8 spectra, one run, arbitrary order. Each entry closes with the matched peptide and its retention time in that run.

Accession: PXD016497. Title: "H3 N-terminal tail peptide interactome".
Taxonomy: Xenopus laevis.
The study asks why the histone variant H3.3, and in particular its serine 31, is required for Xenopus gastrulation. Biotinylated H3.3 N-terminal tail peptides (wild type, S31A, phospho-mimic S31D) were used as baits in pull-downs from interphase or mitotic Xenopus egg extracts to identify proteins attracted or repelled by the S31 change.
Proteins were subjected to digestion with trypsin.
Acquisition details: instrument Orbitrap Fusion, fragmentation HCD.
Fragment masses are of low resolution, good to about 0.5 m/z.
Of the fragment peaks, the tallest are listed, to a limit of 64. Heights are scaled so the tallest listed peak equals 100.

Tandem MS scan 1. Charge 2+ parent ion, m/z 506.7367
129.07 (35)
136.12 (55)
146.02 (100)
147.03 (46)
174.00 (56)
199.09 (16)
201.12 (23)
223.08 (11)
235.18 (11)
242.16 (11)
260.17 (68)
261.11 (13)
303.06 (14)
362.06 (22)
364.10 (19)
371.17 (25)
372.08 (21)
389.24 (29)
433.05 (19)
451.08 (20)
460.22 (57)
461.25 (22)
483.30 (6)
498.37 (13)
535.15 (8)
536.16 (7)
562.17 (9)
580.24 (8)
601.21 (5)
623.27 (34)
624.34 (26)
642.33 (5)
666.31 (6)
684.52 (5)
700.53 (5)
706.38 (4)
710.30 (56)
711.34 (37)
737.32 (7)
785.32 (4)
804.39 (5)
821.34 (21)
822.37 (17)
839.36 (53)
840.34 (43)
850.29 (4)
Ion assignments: y1-H2O 129.07 | immonium Y 136.12 | a1 146.02 | b1 174.00 | y2-H2O 242.16 | y2 260.17 | b2 303.06 | a3 362.06 | y3-H2O 371.17 | y3 389.24 | y4 460.22 | y4 isotope 461.25 | b4-H2O 535.15 | y5 623.27 | y6 710.30 | y7-H2O 821.34 | y7 839.36
Potential peptides:
1) [Acetyl]-MESYAELK	99%
RT: 58.3 min

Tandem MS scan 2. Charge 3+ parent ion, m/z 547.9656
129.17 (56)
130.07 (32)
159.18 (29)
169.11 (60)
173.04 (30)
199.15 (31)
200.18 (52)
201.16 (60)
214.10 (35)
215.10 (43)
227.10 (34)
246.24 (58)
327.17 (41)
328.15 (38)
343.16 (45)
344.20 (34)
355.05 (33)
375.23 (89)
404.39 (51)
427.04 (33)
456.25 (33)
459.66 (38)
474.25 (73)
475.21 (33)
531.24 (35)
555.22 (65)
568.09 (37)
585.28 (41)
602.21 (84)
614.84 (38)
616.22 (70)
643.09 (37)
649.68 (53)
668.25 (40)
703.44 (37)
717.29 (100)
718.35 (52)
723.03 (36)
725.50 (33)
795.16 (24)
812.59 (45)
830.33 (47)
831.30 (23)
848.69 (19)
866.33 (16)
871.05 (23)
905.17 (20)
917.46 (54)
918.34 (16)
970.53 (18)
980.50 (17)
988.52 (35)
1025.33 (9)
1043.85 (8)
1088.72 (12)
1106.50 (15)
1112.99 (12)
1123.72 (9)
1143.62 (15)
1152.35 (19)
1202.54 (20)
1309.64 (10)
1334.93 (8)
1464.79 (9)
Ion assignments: b2 214.10 | y2 246.24 | b3 327.17 | y3 375.23 | y8++ 459.66 | y4 474.25 | b5 555.22 | b11++ or y5-NH3 585.28 | y5 602.21 | y6 717.29 | y6 isotope 718.35 | b7 or b14-H2O++ 725.50 | b8 812.59 | y7 830.33 | y7 isotope 831.30 | y8 917.46 | y8 isotope 918.34 | y9-H2O 970.53 | y9 988.52 | y11 1202.54
Potential peptides:
1) VNLLDVASLDQVEAR	99%
RT: 85.2 min

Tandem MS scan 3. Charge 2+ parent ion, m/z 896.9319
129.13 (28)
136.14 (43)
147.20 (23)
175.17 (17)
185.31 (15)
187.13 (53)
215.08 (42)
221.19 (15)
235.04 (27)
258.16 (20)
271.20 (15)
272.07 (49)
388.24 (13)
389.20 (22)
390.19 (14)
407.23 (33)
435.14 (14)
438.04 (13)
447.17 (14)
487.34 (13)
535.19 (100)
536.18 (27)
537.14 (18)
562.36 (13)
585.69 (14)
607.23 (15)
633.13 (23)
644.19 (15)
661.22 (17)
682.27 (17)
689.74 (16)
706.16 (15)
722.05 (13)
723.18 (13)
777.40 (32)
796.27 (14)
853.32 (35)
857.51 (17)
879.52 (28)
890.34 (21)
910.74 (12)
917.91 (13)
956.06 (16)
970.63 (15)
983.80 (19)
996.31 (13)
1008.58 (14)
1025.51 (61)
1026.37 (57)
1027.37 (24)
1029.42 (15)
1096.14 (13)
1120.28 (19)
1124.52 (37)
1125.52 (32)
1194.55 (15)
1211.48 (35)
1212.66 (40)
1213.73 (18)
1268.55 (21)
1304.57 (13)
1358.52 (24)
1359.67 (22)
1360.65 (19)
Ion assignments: immonium Y 136.14 | a2 187.13 | b2 215.08 | y2-NH3 258.16 | b3 272.07 | a4 407.23 | b4 435.14 | y3 438.04 | y4 535.19 | y4 isotope 536.18 | y5 682.27 | y6 796.27 | y7 853.32 | y9 1025.51 | y10 1124.52 | y10 isotope 1125.52 | y11 1211.48 | y12 1358.52 | y12 isotope 1359.67
Potential peptides:
1) TLGYFSVGDGNFPYQK	99%
RT: 73.4 min

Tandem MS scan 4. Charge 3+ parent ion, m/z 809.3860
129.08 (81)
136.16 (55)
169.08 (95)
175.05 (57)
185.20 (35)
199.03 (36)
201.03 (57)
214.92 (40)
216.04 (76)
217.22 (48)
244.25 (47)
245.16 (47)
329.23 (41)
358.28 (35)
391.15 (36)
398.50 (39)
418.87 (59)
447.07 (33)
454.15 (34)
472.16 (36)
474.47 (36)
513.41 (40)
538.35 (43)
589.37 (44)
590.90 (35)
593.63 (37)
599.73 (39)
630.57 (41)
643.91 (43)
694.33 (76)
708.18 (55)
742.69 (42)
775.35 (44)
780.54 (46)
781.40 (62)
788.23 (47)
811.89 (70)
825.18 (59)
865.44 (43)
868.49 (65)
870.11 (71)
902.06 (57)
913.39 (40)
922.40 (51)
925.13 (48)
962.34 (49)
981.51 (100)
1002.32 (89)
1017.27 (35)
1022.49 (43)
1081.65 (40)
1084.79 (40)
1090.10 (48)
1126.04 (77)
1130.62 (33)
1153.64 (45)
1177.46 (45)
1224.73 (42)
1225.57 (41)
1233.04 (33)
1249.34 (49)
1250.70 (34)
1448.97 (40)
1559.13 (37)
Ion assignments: y1-H2O 129.08 | b2 216.04 | y2 244.25 | b3 329.23 | y3 391.15 | y4 538.35 | y11++ 589.37 | y6 694.33 | b7 775.35 | y7 781.40 | y8 868.49 | y9 981.51 | y11 1177.46
Potential peptides:
1) SQLFDALDDDEPVLSSGVFM[Oxidation]PK	99%
RT: 102.7 min

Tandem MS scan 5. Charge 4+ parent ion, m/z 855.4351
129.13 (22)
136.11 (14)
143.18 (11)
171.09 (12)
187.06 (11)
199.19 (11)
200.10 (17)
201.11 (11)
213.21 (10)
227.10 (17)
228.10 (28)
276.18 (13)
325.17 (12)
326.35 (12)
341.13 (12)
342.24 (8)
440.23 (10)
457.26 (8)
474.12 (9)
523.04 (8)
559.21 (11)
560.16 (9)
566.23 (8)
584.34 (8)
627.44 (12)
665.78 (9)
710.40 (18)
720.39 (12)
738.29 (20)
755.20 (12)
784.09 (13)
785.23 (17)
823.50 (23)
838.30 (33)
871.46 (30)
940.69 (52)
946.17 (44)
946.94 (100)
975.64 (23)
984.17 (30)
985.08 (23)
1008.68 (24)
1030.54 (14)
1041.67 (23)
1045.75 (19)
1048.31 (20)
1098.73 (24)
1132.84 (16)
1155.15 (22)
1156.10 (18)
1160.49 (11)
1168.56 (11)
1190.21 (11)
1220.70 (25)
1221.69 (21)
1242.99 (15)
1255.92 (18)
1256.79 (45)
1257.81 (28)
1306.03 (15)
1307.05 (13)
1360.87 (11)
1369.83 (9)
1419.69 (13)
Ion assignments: a2 143.18 | b2 171.09 | y2 276.18 | b6-NH3 or y10++ 566.23 | y15++ 871.46 | y25+++ 946.17 | b18-H2O++ or b18-NH3++ 946.94 | y9 1030.54 | y20++ 1155.15 | y21++ 1220.70 | y23++ 1306.03
Potential peptides:
1) GLVQANPEVAMDCIVHMTQHITSAQRAQLTR	99%
RT: 85.6 min

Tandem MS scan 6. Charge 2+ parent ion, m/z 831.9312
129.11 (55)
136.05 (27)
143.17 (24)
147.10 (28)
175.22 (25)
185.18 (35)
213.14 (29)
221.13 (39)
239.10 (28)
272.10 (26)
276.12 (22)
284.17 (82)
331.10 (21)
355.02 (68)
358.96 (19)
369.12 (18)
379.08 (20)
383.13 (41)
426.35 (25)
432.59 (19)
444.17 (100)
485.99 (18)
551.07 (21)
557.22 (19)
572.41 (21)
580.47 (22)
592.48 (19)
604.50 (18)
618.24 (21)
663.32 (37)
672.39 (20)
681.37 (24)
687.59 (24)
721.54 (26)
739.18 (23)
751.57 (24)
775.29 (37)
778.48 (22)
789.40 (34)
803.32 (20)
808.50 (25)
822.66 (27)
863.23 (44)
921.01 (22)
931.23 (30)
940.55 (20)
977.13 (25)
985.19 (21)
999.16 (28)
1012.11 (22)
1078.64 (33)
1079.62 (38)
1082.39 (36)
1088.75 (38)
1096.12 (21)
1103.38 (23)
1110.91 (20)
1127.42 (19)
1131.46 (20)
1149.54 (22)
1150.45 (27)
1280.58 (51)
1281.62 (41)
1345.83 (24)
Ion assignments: y1-H2O 129.11 | immonium Y 136.05 | a2 143.17 | y1 147.10 | y2 276.12 | b3 284.17 | b4 383.13 | y4 444.17 | a6 557.22 | y5 572.41 | b7 672.39 | y14++ 803.32 | y7 863.23 | y9 1078.64 | y10-H2O 1131.46 | y10 1149.54 | y11 1280.58 | y11 isotope 1281.62
Potential peptides:
1) GILVMASQYQQPAEK	99%
RT: 49.5 min

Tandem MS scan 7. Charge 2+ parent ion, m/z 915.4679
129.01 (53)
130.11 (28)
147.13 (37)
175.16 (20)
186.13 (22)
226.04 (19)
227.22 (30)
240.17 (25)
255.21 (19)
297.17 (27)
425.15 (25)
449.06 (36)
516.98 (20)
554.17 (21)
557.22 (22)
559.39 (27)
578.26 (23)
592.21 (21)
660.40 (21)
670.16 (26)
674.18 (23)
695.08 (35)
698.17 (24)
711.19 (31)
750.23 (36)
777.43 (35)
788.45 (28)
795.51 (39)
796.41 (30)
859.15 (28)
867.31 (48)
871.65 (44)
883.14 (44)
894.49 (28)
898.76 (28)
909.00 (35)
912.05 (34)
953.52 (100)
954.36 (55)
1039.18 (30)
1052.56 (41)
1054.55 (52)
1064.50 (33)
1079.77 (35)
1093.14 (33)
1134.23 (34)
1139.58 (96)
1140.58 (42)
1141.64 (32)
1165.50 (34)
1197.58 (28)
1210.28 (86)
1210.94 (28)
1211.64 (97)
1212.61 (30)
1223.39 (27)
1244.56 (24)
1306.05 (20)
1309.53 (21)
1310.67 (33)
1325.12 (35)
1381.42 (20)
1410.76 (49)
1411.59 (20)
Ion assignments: y1 175.16 | b2 186.13 | b3-H2O 255.21 | y3 425.15 | a6 592.21 | b7-NH3 674.18 | y6 795.51 | y8 953.52 | y8 isotope 954.36 | y9 1052.56 | y10 1139.58 | y10 isotope 1140.58 | y13 1410.76 | y13 isotope 1411.59
Potential peptides:
1) ANSFTVASVSAPSWLHR	99%
RT: 61.8 min

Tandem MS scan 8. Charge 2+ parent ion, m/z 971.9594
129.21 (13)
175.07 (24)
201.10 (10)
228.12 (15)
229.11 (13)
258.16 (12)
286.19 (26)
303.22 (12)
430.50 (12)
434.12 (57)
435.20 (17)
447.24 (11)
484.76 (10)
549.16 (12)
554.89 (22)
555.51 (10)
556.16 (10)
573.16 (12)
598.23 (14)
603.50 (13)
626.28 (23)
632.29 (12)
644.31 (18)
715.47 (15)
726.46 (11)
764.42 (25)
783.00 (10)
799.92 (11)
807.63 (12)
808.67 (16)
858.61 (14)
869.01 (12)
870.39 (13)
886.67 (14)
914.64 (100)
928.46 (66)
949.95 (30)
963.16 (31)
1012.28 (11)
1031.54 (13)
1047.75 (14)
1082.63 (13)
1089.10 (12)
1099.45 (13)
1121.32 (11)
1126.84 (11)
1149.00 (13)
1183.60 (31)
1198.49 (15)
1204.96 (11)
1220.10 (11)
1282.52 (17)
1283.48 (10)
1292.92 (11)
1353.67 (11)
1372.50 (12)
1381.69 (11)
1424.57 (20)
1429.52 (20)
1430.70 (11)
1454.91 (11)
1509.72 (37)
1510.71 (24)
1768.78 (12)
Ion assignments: y1 175.07 | a2 201.10 | y2-H2O 228.12 | y3-NH3 286.19 | y3 303.22 | y4 434.12 | y4 isotope 435.20 | y5 549.16 | b6 573.16 | b7-H2O 626.28 | b7 644.31 | a8 715.47 | y15++ 807.63 | y17++ 914.64 | parent-H2O++ 963.16 | y9 1099.45 | y11-NH3 1282.52 | y11-NH3 isotope 1283.48 | y12-NH3 1353.67 | y13-NH3 1424.57 | b14 1509.72 | b14 isotope 1510.71 | b17 1768.78
Potential peptides:
1) DLTTAAAVTQCYRDMGAR	99%
RT: 61.4 min